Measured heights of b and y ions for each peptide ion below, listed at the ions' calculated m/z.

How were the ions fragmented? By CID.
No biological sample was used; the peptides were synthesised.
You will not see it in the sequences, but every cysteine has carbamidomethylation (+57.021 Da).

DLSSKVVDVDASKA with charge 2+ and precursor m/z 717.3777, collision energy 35
<peaks>
• 218.150=2% "y2"
• 229.118=5% "b2"
• 305.182=8% "y3"
• 316.150=4% "b3"
• 376.219=28% "y4"
• 402.709=7% "y8^2+"
• 403.182=6% "b4"
• 422.724=1% "b8^2+"
• 452.243=3% "y9^2+"
• 472.258=7% "b9^2+"
• 491.246=20% "y5"
• 516.290=11% "y10^2+"
• 529.772=11% "b10^2+"
• 531.277=19% "b5"
• 559.806=10% "y11^2+"
• 565.290=7% "b11^2+"
• 590.314=64% "y6"
• 603.322=48% "y12^2+"
• 608.806=14% "b12^2+"
• 630.346=38% "b6"
• 659.864=63% "y13^2+"
• 672.854=100% "b13^2+"
• 705.341=38% "y7"
• 729.414=24% "b7"
• 804.410=44% "y8"
• 844.441=48% "b8"
• 903.478=75% "y9"
• 943.509=31% "b9"
• 1031.573=10% "y10"
• 1058.536=39% "b10"
• 1118.605=9% "y11"
• 1129.573=24% "b11"
• 1205.637=8% "y12"
• 1216.606=32% "b12"
</peaks>

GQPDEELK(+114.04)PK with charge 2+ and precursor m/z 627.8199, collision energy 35
<peaks>
• 186.087=1% "b2"
• 244.166=3% "y2"
• 486.303=5% "y3"
• 535.280=100% "y8^2+"
• 599.388=2% "y4"
• 728.430=1% "y5"
• 769.336=3% "b7"
• 857.473=1% "y6"
• 1011.474=5% "b8"
• 1069.552=18% "y8"
</peaks>

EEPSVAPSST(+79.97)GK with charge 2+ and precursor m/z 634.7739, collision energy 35
<peaks>
• 259.092=4% "b2"
• 385.148=1% "y3"
• 443.177=1% "b4"
• 457.205=2% "y9^2+"
• 472.180=1% "y4"
• 505.731=100% "y10^2+"
• 542.246=10% "b5"
• 559.212=3% "y5"
• 570.253=3% "y11^2+"
• 613.283=12% "b6"
• 656.265=32% "y6"
• 727.302=41% "y7"
• 826.371=3% "y8"
• 913.403=2% "y9"
• 1010.455=12% "y10"
• 1122.435=1% "b11"
</peaks>

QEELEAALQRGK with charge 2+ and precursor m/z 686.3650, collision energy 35
<peaks>
• 258.108=31% "b2"
• 336.711=2% "y6^2+"
• 360.235=1% "y3"
• 372.230=5% "y7^2+"
• 387.151=14% "b3"
• 436.751=6% "y8^2+"
• 493.293=20% "y9^2+"
• 500.235=7% "b4"
• 557.814=43% "y10^2+"
• 584.801=4% "b10^2+"
• 601.378=5% "y5"
• 613.312=42% "b11^2+"
• 622.336=7% "y11^2+"
• 629.278=100% "b5"
• 743.452=4% "y7"
• 771.352=2% "b7"
• 872.495=5% "y8"
• 884.436=1% "b8"
• 985.579=54% "y9"
• 1114.621=51% "y10"
• 1225.617=51% "b11"
• 1243.664=3% "y11"
</peaks>

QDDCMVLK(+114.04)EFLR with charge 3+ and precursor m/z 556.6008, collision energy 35
<peaks>
• 175.119=12% "y1"
• 244.093=3% "b2"
• 282.661=2% "y4^2+"
• 288.203=19% "y2"
• 359.120=4% "b3"
• 403.730=93% "y5^2+"
• 435.271=47% "y3"
• 460.272=100% "y6^2+"
• 509.806=19% "y7^2+"
• 519.150=14% "b4"
• 564.314=71% "y4"
• 575.326=7% "y8^2+"
• 617.266=3% "b9^2+"
• 650.191=8% "b5"
• 655.341=11% "y9^2+"
• 712.855=16% "y10^2+"
• 747.342=4% "b11^2+"
• 749.259=15% "b6"
• 770.368=9% "y11^2+"
• 806.452=31% "y5"
• 862.343=9% "b7"
• 919.536=19% "y6"
• 1018.604=2% "y7"
</peaks>

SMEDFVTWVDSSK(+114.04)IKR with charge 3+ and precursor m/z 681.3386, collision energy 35
<peaks>
• 219.080=2% "b2"
• 348.122=1% "b3"
• 463.149=1% "b4"
• 610.218=2% "b5"
• 616.841=4% "y9^2+"
• 667.365=6% "y10^2+"
• 709.286=1% "b6"
• 716.899=8% "y11^2+"
• 790.433=11% "y12^2+"
• 847.947=25% "y13^2+"
• 912.468=100% "y14^2+"
</peaks>

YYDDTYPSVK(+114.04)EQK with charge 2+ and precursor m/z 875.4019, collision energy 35
<peaks>
• 327.134=2% "b2"
• 404.214=1% "y3"
• 442.161=4% "b3"
• 465.256=1% "y7^2+"
• 546.788=1% "y8^2+"
• 557.188=8% "b4"
• 646.352=12% "y4"
• 654.825=3% "y10^2+"
• 658.235=9% "b5"
• 712.339=8% "y11^2+"
• 745.420=2% "y5"
• 793.870=2% "y12^2+"
• 821.299=20% "b6"
• 832.452=5% "y6"
• 929.505=100% "y7"
• 1092.568=19% "y8"
• 1104.452=2% "b9"
• 1193.616=7% "y9"
• 1308.643=3% "y10"
• 1346.590=3% "b10"
• 1423.670=4% "y11"
• 1475.633=2% "b11"
• 1603.691=1% "b12"
</peaks>

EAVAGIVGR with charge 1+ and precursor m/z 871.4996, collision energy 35
<peaks>
• 300.155=4% "b3"
• 331.209=3% "y3"
• 371.193=5% "b4"
• 428.214=12% "b5"
• 444.293=2% "y4"
• 501.314=9% "y5"
• 541.298=23% "b6"
• 572.352=9% "y6"
• 640.366=8% "b7"
• 671.420=6% "y7"
• 697.388=3% "b8"
• 742.457=100% "y8"
</peaks>

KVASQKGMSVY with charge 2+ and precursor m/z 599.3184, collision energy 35
<peaks>
• 182.081=9% "y1"
• 228.171=9% "b2"
• 257.653=1% "b5^2+"
• 281.150=10% "y2"
• 299.208=11% "b3"
• 350.211=1% "b7^2+"
• 368.182=8% "y3"
• 386.240=6% "b4"
• 406.702=3% "y7^2+"
• 415.731=7% "b8^2+"
• 450.218=13% "y8^2+"
• 459.247=9% "b9^2+"
• 485.737=21% "y9^2+"
• 499.222=8% "y4"
• 508.781=100% "b10^2+"
• 514.298=17% "b5"
• 535.271=3% "y10^2+"
• 556.244=5% "y5"
• 642.393=20% "b6"
• 684.339=11% "y6"
• 699.415=5% "b7"
• 812.397=7% "y7"
• 830.455=24% "b8"
• 899.429=20% "y8"
• 917.487=18% "b9"
• 970.466=58% "y9"
• 1016.556=14% "b10"
• 1069.535=35% "y10"
</peaks>

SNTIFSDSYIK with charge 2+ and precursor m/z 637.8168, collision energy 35
<peaks>
• 202.082=6% "b2"
• 260.197=1% "y2"
• 303.130=10% "b3"
• 416.214=12% "b4"
• 423.260=2% "y3"
• 510.292=4% "y4"
• 537.279=2% "y9^2+"
• 563.282=5% "b5"
• 625.319=6% "y5"
• 712.351=24% "y6"
• 765.341=2% "b7"
• 859.420=100% "y7"
• 972.504=18% "y8"
• 1015.437=1% "b9"
• 1073.551=16% "y9"
• 1128.521=6% "b10"
</peaks>

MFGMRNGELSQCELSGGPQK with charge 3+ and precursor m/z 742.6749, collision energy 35
<peaks>
• 243.637=3% "y5^2+"
• 275.171=3% "y2"
• 279.116=5% "b2"
• 312.143=2% "b5^2+"
• 336.138=3% "b3"
• 343.695=3% "y7^2+"
• 369.165=5% "b6^2+"
• 372.224=18% "y3"
• 429.246=27% "y4"
• 462.197=5% "b8^2+"
• 467.178=7% "b4"
• 486.267=60% "y5"
• 488.232=20% "y9^2+"
• 518.739=17% "b9^2+"
• 552.261=17% "y10^2+"
• 562.255=10% "b10^2+"
• 573.299=67% "y6"
• 595.777=17% "y11^2+"
• 623.279=10% "b5"
• 626.284=42% "b11^2+"
• 652.319=30% "y12^2+"
• 686.383=75% "y7"
• 706.299=73% "b12^2+"
• 716.840=22% "y13^2+"
• 770.821=38% "b13^2+"
• 794.344=7% "b7"
• 802.373=3% "y15^2+"
• 815.426=38% "y8"
• 827.363=38% "b14^2+"
• 870.879=47% "b15^2+"
• 880.423=13% "y16^2+"
• 899.389=28% "b16^2+"
• 923.386=20% "b8"
• 927.900=18% "b17^2+"
• 945.943=5% "y17^2+"
• 974.454=73% "y18^2+"
• 975.456=100% "y9"
• 976.427=40% "b18^2+"
• 1036.470=33% "b9"
• 1040.456=82% "b19^2+"
• 1047.988=25% "y19^2+"
• 1103.515=18% "y10"
• 1123.502=17% "b10"
• 1190.547=15% "y11"
• 1251.561=10% "b11"
• 1303.631=2% "y12"
</peaks>

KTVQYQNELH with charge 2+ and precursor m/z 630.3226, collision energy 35
<peaks>
• 230.150=2% "b2"
• 269.161=15% "y2"
• 310.674=2% "b5^2+"
• 329.218=3% "b3"
• 398.203=3% "y3"
• 457.277=7% "b4"
• 466.217=3% "y7^2+"
• 496.246=6% "b8^2+"
• 512.246=12% "y4"
• 515.751=2% "y8^2+"
• 566.275=5% "y9^2+"
• 620.340=8% "b5"
• 640.305=3% "y5"
• 748.399=6% "b6"
• 803.368=28% "y6"
• 862.442=5% "b7"
• 931.427=14% "y7"
• 991.484=37% "b8"
• 1030.495=23% "y8"
• 1104.568=100% "b9"
• 1131.543=32% "y9"
</peaks>

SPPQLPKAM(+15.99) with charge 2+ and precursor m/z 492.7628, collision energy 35
<peaks>
• 166.053=2% "y1"
• 185.092=12% "b2"
• 237.090=1% "y2"
• 282.145=4% "b3"
• 365.185=1% "y3"
• 400.720=100% "y7^2+"
• 410.203=7% "b4"
• 449.247=22% "y8^2+"
• 462.238=30% "y4"
• 523.287=18% "b5"
• 575.322=10% "y5"
• 703.381=6% "y6"
• 800.433=55% "y7"
• 819.472=2% "b8"
</peaks>